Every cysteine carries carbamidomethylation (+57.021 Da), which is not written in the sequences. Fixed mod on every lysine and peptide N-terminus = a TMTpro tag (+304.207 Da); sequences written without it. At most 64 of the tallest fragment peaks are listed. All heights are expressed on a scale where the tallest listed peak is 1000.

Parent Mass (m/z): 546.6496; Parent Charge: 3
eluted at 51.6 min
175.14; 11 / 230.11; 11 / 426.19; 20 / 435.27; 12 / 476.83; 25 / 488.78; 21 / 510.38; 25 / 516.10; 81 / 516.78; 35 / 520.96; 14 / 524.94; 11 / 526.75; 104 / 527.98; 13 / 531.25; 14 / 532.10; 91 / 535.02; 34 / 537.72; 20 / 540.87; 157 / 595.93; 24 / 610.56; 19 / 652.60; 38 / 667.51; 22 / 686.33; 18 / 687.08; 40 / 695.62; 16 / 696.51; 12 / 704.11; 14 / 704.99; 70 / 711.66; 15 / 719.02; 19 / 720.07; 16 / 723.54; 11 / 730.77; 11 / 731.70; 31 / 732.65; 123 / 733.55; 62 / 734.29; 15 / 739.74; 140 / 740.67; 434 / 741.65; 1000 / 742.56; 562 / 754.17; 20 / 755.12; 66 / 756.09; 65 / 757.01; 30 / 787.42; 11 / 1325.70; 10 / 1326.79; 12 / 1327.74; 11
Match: NKTHTLCR, 90%
Mods: only the fixed ones | Theoretical neutral mass: 1636.9328 Da | Backbone bonds with an ion: 5 of 7 | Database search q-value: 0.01 | From protein: Large ribosomal subunit protein eL37 (RPL37, P61927) | Residues: 13-20 | Protein's organism: Homo sapiens | Precursor neutral mass: 1636.927 Da | Residues the ladder does not order: N1-K2, H4-T5
Identified fragments: 426.19 [b2^2] | 476.83 [b3^2] | 488.78 [b7^3] | 532.10 [y4-NH3] | 540.87 [p-H2O^3] | 595.93 [b5^2] | 652.60 [b6^2] | 686.33 [y5] | 732.65 [b7^2] | 787.42 [y6]

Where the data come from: The sample under study is from Homo sapiens. Sample details: strain: HEK293A; material: cells; extract: streptavidin pulldown of biotinylated proteins; multiplexed conditions: Galphaq(Q209L)-TurboID, Galphaq(wild type)-TurboID, TurboID-CaaX control. Peptides were generated by digestion with trypsin. These are CID spectra acquired on Orbitrap Fusion. Expect fragment mass errors of up to 0.5 m/z.